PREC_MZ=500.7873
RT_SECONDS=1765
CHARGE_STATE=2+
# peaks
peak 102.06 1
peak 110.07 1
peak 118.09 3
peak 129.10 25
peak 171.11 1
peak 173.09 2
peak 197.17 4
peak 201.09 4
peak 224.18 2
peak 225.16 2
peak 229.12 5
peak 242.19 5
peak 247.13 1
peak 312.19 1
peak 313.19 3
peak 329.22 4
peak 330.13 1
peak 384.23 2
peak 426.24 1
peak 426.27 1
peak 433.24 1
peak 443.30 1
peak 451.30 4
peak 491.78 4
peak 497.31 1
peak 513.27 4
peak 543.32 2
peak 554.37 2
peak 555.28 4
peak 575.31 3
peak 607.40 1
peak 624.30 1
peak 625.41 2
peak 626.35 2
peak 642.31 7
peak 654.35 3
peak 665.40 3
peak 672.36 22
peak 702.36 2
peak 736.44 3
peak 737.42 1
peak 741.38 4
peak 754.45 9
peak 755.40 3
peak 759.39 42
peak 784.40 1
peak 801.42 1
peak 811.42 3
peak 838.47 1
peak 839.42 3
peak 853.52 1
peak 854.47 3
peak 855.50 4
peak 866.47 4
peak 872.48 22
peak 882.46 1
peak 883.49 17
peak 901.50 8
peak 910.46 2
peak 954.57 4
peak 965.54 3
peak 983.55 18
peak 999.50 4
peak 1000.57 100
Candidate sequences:
- KLSPKAEEV (confidence 99%)
Explained intensity: 72%
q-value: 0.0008
Order taken from the database: none
Interpreted peaks: 102.06 (imm(E)), 118.09 (y1), 173.09 (internal AE-CO), 201.09 (internal AE), 224.18 (b2-H2O), 225.16 (b2-NH3), 229.12 (y2-H2O), 242.19 (b2), 247.13 (y2), 312.19 (b3-NH3), 313.19 (internal SPK), 329.22 (b3), 330.13 (internal AEE), 384.23 (internal SPKA), 426.24 (internal PKAE), 426.27 (b4), 433.24 (b8-H2O(2+)), 491.78 (p-H2O(2+)), 554.37 (b5), 555.28 (internal PKAEE), 575.31 (y5), 607.40 (b6-H2O), 625.41 (b6), 654.35 (y6-H2O), 672.36 (y6), 736.44 (b7-H2O), 737.42 (b7-NH3), 741.38 (y7-H2O), 754.45 (b7), 759.39 (y7), 854.47 (y8-H2O), 855.50 (a8), 866.47 (b8-NH3), 872.48 (y8), 883.49 (b8), 1000.57 (p)

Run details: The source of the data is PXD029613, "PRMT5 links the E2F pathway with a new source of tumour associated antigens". The sample is from Homo sapiens. Recorded for this sample: strain: HCT116; material: colon cancer cells. Prep note: protease digestion skipped. Measured on Orbitrap Fusion Lumos.